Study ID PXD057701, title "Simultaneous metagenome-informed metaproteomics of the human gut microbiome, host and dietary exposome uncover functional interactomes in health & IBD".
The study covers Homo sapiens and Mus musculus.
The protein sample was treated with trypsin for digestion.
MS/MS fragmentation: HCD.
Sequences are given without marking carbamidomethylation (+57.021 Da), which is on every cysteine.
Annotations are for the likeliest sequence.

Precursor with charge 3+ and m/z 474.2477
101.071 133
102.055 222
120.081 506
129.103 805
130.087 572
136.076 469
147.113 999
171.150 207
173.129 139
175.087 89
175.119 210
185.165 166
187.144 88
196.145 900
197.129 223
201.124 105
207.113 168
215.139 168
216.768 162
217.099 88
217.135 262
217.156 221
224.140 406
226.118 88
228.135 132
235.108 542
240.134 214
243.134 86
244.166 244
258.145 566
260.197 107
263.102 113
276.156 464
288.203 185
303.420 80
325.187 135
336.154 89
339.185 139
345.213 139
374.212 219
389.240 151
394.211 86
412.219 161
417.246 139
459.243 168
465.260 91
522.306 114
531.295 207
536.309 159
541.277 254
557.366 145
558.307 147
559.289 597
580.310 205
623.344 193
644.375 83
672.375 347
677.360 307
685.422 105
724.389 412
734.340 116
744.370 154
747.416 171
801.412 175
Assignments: 175.119 is y1 +R; 288.203 is y2 +I; 417.246 is y3 +E; 580.310 is y4 +Y; 677.360 is y5 +P; 339.185 is y5^2; 459.243 is b4; 558.307 is b5 +V; 744.370 is b7 +AD; 541.277 is b5-NH3; 102.055 is imm(E); 136.076 is imm(Y)
Proposed peptide: KGICVADPYEIR
Certainty: 0.99
Modified residues: only the fixed ones
Molecular formula: C62H101N17O19S
Calculated mass: 1419.7180 Da
Matched intensity: 17%
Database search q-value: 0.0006
Organism: Mus musculus